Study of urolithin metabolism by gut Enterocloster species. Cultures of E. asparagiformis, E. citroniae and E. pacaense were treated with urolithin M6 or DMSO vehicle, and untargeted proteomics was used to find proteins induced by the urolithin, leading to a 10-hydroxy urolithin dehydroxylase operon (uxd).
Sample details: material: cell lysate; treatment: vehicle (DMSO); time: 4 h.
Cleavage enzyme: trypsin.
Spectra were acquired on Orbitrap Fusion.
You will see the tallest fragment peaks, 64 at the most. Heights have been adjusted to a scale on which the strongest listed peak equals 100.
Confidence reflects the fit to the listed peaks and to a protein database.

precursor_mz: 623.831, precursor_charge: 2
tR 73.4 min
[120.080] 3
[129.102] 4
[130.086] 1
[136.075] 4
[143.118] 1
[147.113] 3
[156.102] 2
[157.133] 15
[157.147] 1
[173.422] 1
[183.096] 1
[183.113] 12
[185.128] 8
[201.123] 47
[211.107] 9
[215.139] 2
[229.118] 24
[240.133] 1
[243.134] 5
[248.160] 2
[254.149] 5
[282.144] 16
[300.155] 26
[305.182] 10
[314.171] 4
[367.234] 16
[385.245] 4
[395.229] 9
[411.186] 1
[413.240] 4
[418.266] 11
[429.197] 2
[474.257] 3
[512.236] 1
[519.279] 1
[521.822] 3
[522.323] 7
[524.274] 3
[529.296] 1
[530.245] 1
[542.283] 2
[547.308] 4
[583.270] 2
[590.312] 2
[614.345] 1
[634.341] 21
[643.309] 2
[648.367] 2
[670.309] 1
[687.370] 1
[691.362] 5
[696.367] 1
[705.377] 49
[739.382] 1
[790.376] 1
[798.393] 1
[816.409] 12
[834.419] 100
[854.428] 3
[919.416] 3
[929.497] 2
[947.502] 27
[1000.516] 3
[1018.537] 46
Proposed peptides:
* EVAIEASELGTK (confidence 99%)
Mods: none; Calculated monoisotopic mass: 1245.6452 Da; Explained intensity: 84%; Cleavages seen: 10 of 11; Order not shown by the fragments: E1-V2
Ion assignments: 147.113 = y1 | 248.160 = y2 | 305.182 = y3 | 418.266 = y4 | 547.308 = y5 | 634.341 = y6 | 705.377 = y7 | 834.419 = y8 | 947.502 = y9 | 474.257 = y9^2+ | 1018.537 = y10 | 229.118 = b2 | 300.155 = b3 | 413.240 = b4 | 542.283 = b5 | 129.102 = y1-18 | 130.086 = y1-17 | 529.296 = y5-18 | 687.370 = y7-18 | 816.409 = y8-18 | 929.497 = y9-18 | 211.107 = b2-18 | 282.144 = b3-18 | 395.229 = b4-18 | 524.274 = b5-18 | 201.123 = a2 | 385.245 = a4 | 157.133 = internal-AI-28 | 185.128 = internal-AI | 215.139 = internal-IE-28 | 243.134 = internal-IE | 314.171 = internal-AIE
Probable second peptide in the scan: KAEEQGFEVYTAAEATK (3+), giving 519.279 = y5 | 590.312 = y6 | 643.309 = b6 | 691.362 = y7 | 790.376 = b7 | 854.428 = y8 | 919.416 = b8